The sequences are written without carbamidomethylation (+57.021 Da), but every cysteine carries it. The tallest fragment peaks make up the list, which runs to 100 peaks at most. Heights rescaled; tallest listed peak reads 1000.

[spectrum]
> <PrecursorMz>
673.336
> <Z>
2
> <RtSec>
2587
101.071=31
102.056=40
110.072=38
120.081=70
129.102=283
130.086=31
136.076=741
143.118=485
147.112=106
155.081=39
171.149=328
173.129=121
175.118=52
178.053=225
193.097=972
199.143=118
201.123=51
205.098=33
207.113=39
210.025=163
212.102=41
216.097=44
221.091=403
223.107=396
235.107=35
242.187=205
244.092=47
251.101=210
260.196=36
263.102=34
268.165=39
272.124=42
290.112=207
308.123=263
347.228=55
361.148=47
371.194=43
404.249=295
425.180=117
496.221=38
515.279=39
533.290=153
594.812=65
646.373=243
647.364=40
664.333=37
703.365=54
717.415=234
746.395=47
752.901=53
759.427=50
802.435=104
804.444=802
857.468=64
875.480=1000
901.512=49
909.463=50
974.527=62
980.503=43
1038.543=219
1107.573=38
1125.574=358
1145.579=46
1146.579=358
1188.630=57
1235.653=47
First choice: GYSYASALEGSLK
ID confidence: high
Modified residues: none
Molecular formula: C60H92N14O21
Intensity explained: 71%
Measured neutral mass: 1344.657 Da
Fragment matches:
- y9, 875.48
- a2, 193.10
- y8, 804.44
- immonium Y, 136.08
- b2, 221.09
- internal YS-CO, 223.11
- y11, 1125.57
- y4, 404.25
- y1-H2O, 129.10
- b3, 308.12
- y6, 646.37
- y7, 717.42
- y10, 1038.54
- internal YS, 251.10
- b3-H2O, 290.11
- y2-H2O, 242.19
- y5, 533.29
- internal SL-CO, 173.13
- y1, 147.11
- y9-H2O, 857.47
- y3, 347.23
- internal SL, 201.12
- internal ALEG, 371.19
- immonium E, 102.06
- internal YA-CO, 207.11
- y5-H2O, 515.28
- y11-H2O, 1107.57
- parent-H2O++, 664.33
- y2, 260.20
- internal YA, 235.11
- y1-NH3, 130.09

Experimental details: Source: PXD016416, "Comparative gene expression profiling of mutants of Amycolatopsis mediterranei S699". The sample was prepared from Amycolatopsis mediterranei S699. Sample conditions: material: cells. Protein cleavage by trypsin. Measured on Q Exactive.